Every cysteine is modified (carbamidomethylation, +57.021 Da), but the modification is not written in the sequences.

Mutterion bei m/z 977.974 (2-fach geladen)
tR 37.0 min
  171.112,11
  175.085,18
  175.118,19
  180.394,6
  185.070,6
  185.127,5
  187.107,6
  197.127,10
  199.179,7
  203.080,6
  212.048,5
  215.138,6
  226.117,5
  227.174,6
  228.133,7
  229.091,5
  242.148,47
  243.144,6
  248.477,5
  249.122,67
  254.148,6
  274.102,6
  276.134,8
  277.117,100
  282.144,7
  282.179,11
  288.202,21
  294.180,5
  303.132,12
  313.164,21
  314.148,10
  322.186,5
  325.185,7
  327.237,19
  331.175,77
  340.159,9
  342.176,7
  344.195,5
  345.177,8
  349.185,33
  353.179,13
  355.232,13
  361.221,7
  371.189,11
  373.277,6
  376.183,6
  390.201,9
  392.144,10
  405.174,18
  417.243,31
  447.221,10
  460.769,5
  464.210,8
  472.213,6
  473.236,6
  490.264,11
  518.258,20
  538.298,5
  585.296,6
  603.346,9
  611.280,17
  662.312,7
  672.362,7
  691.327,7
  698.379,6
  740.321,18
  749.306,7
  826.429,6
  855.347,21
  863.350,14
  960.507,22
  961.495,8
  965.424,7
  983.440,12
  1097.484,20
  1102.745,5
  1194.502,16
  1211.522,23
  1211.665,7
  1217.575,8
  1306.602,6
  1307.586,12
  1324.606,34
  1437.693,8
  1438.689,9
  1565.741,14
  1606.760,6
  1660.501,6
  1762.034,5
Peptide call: FEIGAIINNKDEFDW(+15.99)K (0.75)
Fragment annotation:
349.185	y2
464.210	y3
611.280	y4
740.321	y5
855.347	y6
983.440	y7
1097.484	y8
1211.522	y9
1324.606	y10
1437.693	y11
1565.741	y13
277.117	b2
390.201	b3
447.221	b4
518.258	b5
1606.760	b14
331.175	y2-H2O
965.424	y7-H2O
1194.502	y9-NH3
1306.602	y10-H2O
1307.586	y10-NH3
249.122	a2
490.264	a5
242.148	internal IGA
342.176	internal INN
355.232	internal IGAI
371.189	internal EIGA
392.144	internal DEF
472.213	internal NNKD
1438.689	y11 iso1

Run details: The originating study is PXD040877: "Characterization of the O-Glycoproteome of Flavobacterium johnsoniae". The sample material stems from Flavobacterium johnsoniae UW101. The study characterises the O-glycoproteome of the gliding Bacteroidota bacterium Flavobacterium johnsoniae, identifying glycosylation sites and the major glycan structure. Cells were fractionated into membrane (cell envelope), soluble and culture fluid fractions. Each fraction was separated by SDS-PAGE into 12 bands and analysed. Experimental condition: strain: UW101; material: soluble fraction; extract: SDS-PAGE gel bands, trypsin digest. Proteins were subjected to digestion with trypsin. Mass spectrometer used: Orbitrap Fusion Lumos.